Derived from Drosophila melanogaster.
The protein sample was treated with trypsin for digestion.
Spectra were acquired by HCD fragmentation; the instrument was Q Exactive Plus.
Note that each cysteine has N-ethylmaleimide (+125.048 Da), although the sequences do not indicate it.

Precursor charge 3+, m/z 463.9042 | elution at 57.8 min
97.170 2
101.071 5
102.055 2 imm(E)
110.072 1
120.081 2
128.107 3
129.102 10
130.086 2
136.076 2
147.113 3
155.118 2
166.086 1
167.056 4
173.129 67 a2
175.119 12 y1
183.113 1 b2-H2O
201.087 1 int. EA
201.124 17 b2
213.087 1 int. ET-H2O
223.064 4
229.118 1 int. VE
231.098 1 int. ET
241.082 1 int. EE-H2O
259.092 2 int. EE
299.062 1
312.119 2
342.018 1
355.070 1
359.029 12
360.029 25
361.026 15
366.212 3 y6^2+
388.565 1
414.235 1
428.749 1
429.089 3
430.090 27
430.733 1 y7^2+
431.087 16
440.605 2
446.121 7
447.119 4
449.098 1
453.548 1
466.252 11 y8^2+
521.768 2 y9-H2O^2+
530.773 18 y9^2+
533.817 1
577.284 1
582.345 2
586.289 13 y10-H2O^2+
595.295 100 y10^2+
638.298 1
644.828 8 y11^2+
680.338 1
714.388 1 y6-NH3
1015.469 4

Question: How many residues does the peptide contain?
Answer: The peptide is 12 residues long.

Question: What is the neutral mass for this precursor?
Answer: With 1.00728 as the proton mass, (m/z − 1.00728) × 3 = 1388.691 Da.

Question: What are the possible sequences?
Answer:
- TVEEAETARLDR, 0.99

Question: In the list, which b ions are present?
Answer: b2.

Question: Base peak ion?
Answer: The signal at m/z 595.295 is annotated y10^2+: the last 10 residues (EEAETARLDR), charge 2+.

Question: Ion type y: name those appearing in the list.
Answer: y1, y6, y7, y8, y9, y10 and y11.

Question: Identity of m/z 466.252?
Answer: At m/z 466.252: y8^2+, corresponding to the last 8 residues (AETARLDR), charge 2+.